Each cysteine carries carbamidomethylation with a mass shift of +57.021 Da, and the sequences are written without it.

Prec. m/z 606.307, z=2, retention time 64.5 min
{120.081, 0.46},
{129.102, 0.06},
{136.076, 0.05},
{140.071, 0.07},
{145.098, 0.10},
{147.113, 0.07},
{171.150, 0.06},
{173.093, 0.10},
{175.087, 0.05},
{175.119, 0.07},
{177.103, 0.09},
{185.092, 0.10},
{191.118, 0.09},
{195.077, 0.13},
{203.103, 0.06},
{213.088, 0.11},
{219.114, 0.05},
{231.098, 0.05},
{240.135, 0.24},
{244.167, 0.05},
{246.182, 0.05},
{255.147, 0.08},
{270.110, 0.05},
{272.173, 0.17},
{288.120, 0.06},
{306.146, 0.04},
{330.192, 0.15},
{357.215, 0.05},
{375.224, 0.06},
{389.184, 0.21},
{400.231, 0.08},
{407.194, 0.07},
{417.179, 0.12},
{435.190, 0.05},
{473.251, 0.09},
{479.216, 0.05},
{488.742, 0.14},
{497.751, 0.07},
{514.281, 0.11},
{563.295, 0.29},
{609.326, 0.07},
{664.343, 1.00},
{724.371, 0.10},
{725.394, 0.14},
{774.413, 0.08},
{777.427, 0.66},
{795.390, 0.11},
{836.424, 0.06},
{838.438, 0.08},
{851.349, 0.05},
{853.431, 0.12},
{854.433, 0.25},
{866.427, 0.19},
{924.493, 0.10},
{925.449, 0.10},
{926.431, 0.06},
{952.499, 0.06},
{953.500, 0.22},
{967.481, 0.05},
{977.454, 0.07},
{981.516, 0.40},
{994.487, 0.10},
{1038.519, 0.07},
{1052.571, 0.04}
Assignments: {"175.119": "y1 +R", "272.173": "y2 +P", "400.231": "y3 +Q", "563.295": "y4 +Y", "664.343": "y5 +T", "777.427": "y6 +I", "924.493": "y7 +F", "981.516": "y8 +G", "231.098": "b2 +ET", "288.120": "b3 +G", "435.190": "b4 +F", "255.147": "y2-NH3", "213.088": "b2-H2O", "270.110": "b3-H2O", "417.179": "b4-H2O", "203.103": "a2", "407.194": "a4", "306.146": "int TGF", "389.184": "int YQP", "120.081": "imm(F)", "136.076": "imm(Y)"}
Call: ETGFITYQPR
Probability correct: 99%
Close rivals: -
Chemical formula: C55H82N14O17
Intensity explained: 51%
Bonds covered: 8 of 9
Source protein: Copper transporter MctB (mctB, P9WJ83)
Position in protein: 191-200
Protein's organism: Mycobacterium tuberculosis
Observed mass: 1210.599 Da
Apparently also in the isolation window: FAQAADFSVEK (2+), giving y1 147.113, b2 219.114, y3 375.224, y5 609.326, y7 795.390, y8 866.427, y9 994.487

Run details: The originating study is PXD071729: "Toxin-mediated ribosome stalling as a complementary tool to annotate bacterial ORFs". The sample was prepared from Mycobacterium tuberculosis H37Rv. Proteolysis: trypsin. Analysis was carried out on Orbitrap Eclipse.